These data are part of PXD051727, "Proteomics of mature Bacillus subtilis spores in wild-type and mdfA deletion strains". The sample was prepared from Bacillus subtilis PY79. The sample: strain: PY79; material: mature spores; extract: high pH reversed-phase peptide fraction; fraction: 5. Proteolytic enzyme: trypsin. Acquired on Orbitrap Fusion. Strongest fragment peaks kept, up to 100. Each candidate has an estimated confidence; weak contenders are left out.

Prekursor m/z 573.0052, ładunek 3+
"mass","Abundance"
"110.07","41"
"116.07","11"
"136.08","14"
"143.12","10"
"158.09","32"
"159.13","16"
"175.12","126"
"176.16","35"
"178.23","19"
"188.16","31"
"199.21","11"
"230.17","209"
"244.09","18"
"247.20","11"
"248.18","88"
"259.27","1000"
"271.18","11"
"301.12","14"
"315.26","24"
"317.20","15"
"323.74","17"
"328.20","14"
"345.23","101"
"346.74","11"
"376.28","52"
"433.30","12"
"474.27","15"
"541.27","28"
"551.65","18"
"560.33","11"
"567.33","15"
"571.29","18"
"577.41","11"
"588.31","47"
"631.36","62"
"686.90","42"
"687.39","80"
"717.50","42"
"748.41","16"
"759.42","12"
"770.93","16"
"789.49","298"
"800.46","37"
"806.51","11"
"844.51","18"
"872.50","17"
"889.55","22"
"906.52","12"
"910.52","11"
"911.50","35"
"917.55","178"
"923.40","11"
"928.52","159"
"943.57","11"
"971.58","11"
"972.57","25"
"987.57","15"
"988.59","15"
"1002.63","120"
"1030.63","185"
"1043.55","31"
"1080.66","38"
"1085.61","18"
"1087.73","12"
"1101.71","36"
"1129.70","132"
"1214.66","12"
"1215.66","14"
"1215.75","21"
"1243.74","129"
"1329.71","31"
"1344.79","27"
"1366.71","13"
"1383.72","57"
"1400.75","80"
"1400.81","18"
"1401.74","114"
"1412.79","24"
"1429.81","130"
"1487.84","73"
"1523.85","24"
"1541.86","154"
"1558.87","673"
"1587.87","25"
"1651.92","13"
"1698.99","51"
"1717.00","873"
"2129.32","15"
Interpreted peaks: {"175.12": "y1", "345.23": "y3", "474.27": "y4", "588.31": "y5", "800.46": "y7", "928.52": "y8", "1043.55": "y9", "1400.81": "y10", "317.20": "b1", "789.49": "b3", "917.55": "b4", "1030.63": "b5", "1129.70": "b6", "1243.74": "b7", "686.90": "b8++", "1429.81": "b9", "158.09": "y1-NH3", "271.18": "y2-NH3", "328.20": "y3-NH3", "571.29": "y5-NH3", "910.52": "y8-H2O", "911.50": "y8-NH3", "1412.79": "b9-NH3", "889.55": "a4", "1002.63": "a5", "1101.71": "a6", "1215.75": "a7", "567.33": "prec-NH3+++", "1717.00": "prec", "301.12": "internal-NEG", "230.17": "whole tag"}
Candidates:
1. [+229.1629]-SK[+229.1629]DQLVNEGIR, 99%
Molecular formula: C68[13C]8H131N19[15N]2O23 | Precursor error: +0.1 ppm | Taxon: Bacillus subtilis | Measured neutral mass: 1715.994 Da | Order taken from the database: none